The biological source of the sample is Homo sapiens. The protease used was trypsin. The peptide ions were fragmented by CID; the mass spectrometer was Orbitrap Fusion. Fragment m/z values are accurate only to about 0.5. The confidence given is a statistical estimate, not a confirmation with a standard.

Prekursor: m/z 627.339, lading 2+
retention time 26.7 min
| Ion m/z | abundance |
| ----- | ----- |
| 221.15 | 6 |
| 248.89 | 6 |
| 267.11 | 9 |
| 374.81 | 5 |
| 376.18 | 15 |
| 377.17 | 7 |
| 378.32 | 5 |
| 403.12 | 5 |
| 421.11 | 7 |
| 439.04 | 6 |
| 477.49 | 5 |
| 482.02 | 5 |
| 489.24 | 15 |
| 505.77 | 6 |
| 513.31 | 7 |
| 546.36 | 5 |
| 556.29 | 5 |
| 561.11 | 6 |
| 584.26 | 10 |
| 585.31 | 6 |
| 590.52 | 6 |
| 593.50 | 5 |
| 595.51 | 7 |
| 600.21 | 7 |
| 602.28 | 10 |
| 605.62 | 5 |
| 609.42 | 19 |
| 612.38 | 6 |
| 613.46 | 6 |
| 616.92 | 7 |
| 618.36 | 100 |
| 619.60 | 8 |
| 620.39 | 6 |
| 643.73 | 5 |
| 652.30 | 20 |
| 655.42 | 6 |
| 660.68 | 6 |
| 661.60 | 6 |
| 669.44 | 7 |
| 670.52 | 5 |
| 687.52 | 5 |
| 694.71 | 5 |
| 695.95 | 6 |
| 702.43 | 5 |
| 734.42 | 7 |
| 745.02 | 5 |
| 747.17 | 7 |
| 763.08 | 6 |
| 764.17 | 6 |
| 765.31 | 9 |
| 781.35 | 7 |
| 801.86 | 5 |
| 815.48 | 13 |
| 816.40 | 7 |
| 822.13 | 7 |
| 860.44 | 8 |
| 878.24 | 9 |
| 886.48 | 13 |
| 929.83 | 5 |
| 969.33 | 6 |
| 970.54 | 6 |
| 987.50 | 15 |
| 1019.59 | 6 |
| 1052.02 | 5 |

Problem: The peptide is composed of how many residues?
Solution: 8 residues in total.

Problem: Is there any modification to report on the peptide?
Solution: Yes, a TMT 6/10/11-plex tag on K8.

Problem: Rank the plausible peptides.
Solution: EHTAYYIK[TMT6plex], probability 0.99

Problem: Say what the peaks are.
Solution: 376.18 -> y1 | 489.24 -> y2 | 652.30 -> y3 | 815.48 -> y4 | 886.48 -> y5 | 987.50 -> y6 | 267.11 -> b2 | 439.04 -> b4 | 602.28 -> b5 | 765.31 -> b6 | 878.24 -> b7 | 970.54 -> y6-17 | 421.11 -> b4-18 | 584.26 -> b5-18 | 747.17 -> b6-18 | 860.44 -> b7-18 | 618.36 -> precursor-18^2 | 816.40 -> y4+i

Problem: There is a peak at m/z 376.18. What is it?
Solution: The peak at m/z 376.18 is y1: the last residue (K), charge 1+.

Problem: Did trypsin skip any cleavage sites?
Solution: None present.

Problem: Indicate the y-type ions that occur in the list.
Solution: y1, y2, y3, y4, y5 and y6.